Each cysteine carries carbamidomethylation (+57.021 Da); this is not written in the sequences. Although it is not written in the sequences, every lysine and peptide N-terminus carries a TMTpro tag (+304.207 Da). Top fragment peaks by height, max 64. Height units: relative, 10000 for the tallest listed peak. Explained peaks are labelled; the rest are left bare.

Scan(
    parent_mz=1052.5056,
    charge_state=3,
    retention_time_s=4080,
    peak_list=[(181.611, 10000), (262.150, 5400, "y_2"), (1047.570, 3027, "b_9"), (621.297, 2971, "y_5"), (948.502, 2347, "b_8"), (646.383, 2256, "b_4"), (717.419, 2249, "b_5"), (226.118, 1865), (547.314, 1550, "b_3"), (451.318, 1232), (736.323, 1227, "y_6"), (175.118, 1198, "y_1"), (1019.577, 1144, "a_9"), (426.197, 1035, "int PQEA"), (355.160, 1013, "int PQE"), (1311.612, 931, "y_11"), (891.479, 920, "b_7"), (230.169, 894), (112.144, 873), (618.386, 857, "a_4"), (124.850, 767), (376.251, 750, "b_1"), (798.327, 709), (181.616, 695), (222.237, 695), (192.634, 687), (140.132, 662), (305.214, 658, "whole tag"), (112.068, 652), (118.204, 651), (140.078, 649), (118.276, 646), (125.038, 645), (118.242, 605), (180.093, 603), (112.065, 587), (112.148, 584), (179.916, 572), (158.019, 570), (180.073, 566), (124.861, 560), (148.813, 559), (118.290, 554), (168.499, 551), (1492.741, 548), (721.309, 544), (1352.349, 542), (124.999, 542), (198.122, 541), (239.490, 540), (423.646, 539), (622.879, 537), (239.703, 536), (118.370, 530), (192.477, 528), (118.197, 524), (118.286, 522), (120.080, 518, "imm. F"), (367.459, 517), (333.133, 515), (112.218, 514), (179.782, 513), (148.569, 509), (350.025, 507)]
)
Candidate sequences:
#1 ANGVASSGVPQEAENEFLSLDDFPDSR (prob. 0.90)
PTMs: only the fixed ones; Chemical formula: C129[13C]7H208N34[15N]2O50; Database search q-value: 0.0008; Protein match: Condensin-2 complex subunit H2 (NCAPH2, Q6IBW4); Location: 102-128; Taxon: Homo sapiens

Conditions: Biological source: Homo sapiens. Conditions of this sample: material: Merkel cell carcinoma cells. Protein digestion was performed with trypsin. Mass spectrometer Orbitrap Eclipse, fragmentation HCD.